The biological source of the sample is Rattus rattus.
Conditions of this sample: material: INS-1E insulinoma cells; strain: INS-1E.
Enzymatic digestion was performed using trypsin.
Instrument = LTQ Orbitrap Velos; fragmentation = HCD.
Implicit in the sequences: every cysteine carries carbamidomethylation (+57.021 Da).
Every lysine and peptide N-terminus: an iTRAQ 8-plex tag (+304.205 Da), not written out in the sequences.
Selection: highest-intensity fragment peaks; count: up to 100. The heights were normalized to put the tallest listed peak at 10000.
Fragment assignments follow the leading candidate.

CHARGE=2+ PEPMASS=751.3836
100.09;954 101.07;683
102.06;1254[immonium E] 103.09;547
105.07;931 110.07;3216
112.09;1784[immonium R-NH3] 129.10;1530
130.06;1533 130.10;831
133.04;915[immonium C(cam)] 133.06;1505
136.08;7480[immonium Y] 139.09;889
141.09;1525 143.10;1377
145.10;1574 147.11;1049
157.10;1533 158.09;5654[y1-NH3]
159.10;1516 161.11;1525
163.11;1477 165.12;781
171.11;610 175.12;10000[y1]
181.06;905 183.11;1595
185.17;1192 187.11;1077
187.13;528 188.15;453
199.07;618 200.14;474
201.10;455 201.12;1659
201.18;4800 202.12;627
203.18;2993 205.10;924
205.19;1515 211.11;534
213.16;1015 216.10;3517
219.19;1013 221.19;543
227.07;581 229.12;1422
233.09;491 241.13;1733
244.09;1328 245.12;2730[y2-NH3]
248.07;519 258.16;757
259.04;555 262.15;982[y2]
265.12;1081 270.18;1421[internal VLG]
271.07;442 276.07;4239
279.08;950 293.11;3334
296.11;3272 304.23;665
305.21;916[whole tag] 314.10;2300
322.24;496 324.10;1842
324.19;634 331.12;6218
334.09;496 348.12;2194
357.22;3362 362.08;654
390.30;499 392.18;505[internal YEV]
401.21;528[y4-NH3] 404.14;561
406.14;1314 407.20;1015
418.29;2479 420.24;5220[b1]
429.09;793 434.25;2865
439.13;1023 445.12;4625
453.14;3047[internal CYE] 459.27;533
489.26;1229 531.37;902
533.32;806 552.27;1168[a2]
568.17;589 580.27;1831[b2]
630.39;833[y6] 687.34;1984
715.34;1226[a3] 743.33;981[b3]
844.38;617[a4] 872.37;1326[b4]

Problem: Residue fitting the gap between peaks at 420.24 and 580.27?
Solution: That is a gap of 160.03, so it matches cysteine (C) with carbamidomethylation (residue mass 160.03).

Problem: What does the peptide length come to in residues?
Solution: Residue count: 10.

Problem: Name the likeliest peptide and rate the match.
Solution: DCYEVLGVSR
Estimated confidence: very strong

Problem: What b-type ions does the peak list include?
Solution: b1, b2, b3 and b4.

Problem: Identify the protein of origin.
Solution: DnaJ homolog subfamily C member 25 (Dnajc25, Q5BJW9, Rattus norvegicus), residues 48 to 57.

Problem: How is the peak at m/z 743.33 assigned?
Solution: Ion: b3. m/z: 743.33. Corresponds to the first 3 residues (DCY), charge 1+.

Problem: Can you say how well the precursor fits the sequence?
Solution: The calculated value is m/z 751.3847, and the resulting error is -1.5 ppm.